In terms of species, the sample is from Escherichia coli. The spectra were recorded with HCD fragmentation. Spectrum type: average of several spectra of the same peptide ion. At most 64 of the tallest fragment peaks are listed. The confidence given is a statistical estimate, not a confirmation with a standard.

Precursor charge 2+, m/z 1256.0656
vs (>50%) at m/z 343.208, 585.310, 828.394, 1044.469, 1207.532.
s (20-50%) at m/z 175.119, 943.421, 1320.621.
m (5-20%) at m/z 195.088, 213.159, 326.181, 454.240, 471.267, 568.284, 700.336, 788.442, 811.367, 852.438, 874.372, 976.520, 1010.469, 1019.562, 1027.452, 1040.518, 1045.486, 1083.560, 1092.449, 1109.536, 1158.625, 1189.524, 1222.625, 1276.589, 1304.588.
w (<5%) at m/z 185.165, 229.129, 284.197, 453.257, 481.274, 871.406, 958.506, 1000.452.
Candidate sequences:
  LVAM[+15.9949]GGIGHTSC[+47.9847]LYTDQDNQPAR, probability 99%
Calculated mass: 2510.1166 Da
Share of listed intensity explained: 88%
From protein: Bifunctional aldehyde-alcohol dehydrogenase AdhE (adhE, P0A9Q7)
Order taken from the database: L1-V2, M4-H9, T10-S11, P21-A22
Peak identities:
- y1 +R, 175.119
- y3 +PA, 343.208
- y4 +Q, 471.267
- y5 +N, 585.310
- y6 +D, 700.336
- y7 +Q, 828.394
- y8 +D, 943.421
- y9 +T, 1044.469
- y10 +Y, 1207.532
- y11 +L, 1320.621
- b2 +LV, 213.159
- b3 +A, 284.197
- b9, 852.438
- b11 +TS, 1040.518
- b13 +C[+47.9847]L, 1304.588
- y2-NH3, 229.129
- y3-NH3, 326.181
- y4-H2O, 453.257
- y4-NH3, 454.240
- y5-NH3, 568.284
- y7-NH3, 811.367
- y9-NH3, 1027.452
- y10-H2O, 1189.524
- b6-CH4SO, 481.274
- b9-CH4SO, 788.442
- b11-CH4SO, 976.520
- a2, 185.165
- a13, 1276.589
- int. GH, 195.088
- y9+i, 1045.486